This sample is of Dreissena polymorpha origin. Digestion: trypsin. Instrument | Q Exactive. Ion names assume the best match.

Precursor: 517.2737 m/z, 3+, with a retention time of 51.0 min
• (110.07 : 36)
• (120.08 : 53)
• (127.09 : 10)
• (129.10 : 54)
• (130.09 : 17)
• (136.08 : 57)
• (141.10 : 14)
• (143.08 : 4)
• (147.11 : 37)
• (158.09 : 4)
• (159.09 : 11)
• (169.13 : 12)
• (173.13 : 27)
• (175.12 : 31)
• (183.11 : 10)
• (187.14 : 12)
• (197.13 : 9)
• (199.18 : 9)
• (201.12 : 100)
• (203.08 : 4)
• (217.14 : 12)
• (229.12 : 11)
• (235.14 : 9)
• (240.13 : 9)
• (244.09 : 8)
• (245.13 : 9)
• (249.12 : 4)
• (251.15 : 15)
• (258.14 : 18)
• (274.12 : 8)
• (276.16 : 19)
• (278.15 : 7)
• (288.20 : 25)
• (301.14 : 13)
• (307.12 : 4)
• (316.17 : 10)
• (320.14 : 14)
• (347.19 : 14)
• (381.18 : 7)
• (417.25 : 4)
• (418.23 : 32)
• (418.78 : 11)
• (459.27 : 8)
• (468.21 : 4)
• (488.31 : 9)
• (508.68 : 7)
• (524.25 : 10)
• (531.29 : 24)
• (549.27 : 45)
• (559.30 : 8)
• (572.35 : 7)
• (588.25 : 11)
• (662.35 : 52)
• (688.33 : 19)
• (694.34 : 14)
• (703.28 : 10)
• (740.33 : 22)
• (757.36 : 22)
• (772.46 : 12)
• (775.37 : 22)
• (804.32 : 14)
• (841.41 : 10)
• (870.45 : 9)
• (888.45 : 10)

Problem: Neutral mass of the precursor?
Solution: M = (m/z − 1.00728) × 3 = 1548.799 Da.

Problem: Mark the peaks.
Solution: y1 = 147.11 | y2 = 276.16 | y3 = 347.19 | y4 = 418.23 | y5 = 549.27 | y6 = 662.35 | b2 = 251.15 | b6 = 559.30 | b7 = 688.33 | b8 = 775.37 | b9 = 888.45 | y1-H2O = 129.10 | y1-NH3 = 130.09 | y2-H2O = 258.14 | b8-H2O = 757.36 | b9-H2O = 870.45 | internal MAA = 274.12 | internal IMA = 316.17 | internal PPGE = 381.18 | internal PPGES = 468.21 | immonium H = 110.07

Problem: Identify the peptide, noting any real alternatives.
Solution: LHGPPGESIIMAAEK
Certainty: 0.99
Runners-up: none close